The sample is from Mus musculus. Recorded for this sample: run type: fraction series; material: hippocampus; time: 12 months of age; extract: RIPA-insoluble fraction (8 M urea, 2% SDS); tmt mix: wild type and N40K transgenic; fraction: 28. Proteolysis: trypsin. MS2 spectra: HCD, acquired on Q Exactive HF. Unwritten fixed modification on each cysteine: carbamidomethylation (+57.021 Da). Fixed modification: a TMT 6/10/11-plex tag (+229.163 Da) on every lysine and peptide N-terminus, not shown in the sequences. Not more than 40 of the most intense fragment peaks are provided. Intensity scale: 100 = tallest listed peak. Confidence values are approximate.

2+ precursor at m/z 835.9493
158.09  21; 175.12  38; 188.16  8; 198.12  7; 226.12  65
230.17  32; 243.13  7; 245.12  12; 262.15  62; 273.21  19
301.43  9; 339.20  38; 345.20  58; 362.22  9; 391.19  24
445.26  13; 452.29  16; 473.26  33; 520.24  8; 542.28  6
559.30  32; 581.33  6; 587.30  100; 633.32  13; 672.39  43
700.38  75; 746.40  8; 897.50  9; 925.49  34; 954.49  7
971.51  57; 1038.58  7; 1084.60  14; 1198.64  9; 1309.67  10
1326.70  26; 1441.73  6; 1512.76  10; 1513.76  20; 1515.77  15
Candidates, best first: {"DQNLPQILEESR": 0.99}
Chemical formula: C68[13C]4H120N19[15N]O25
Order taken from the database: P5-Q6
Fragment assignments: {"158.09": "y1-NH3", "175.12": "y1", "198.12": "int PQ-CO", "226.12": "int PQ", "230.17": "intact tag", "243.13": "int LE", "245.12": "y2-NH3", "262.15": "y2", "339.20": "int LPQ", "345.20": "b1", "391.19": "y3", "445.26": "a2", "452.29": "int LPQI", "473.26": "b2", "520.24": "y4", "559.30": "a3", "581.33": "int PQILE", "587.30": "b3", "633.32": "y5", "672.39": "a4", "700.38": "b4", "746.40": "y6", "897.50": "a6", "925.49": "b6", "954.49": "y8-NH3", "971.51": "y8", "1038.58": "b7", "1084.60": "y9", "1198.64": "y10", "1309.67": "y11-NH3", "1326.70": "y11"}